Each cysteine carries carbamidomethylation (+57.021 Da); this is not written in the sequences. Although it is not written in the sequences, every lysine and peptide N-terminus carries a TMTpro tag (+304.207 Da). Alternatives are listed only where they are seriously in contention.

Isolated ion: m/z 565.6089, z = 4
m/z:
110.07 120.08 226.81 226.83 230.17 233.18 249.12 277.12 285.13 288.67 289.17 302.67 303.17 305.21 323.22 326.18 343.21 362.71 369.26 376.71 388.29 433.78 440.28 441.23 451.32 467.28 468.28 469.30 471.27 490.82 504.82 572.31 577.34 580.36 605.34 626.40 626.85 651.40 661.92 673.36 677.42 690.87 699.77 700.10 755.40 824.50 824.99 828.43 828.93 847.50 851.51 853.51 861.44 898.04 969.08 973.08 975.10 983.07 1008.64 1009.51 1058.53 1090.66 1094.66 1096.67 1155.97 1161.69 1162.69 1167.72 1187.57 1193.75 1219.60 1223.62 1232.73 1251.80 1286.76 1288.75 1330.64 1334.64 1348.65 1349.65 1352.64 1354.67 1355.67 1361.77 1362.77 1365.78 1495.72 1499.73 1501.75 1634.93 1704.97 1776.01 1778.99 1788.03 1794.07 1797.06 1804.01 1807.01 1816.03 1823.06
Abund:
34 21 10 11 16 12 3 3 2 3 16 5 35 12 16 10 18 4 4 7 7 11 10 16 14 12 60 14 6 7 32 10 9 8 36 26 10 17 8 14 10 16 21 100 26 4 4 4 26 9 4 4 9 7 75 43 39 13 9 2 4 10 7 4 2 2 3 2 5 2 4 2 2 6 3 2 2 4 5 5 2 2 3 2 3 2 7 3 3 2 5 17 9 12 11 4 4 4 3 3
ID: KEAAPAKAEK
Certainty: 90%
Mods: only the fixed ones | Calculated mass: 2258.4104 Da | Precursor mass error: -1.7 ppm | Explained intensity: 14% | Backbone bonds with an ion: 7 of 9 | Measured neutral mass: 2258.406 Da
Fragment annotation: 305.21: cleaved tag, 369.26: b1 2+, 433.78: b2 2+, 451.32: y1, 469.30: b3 2+, 504.82: b4 2+, 580.36: y2, 626.40: y6 2+, 651.40: y3, 661.92: y7 2+, 1008.64: b4, 1251.80: y6

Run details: enzyme=trypsin. Instrument: Orbitrap Fusion Lumos.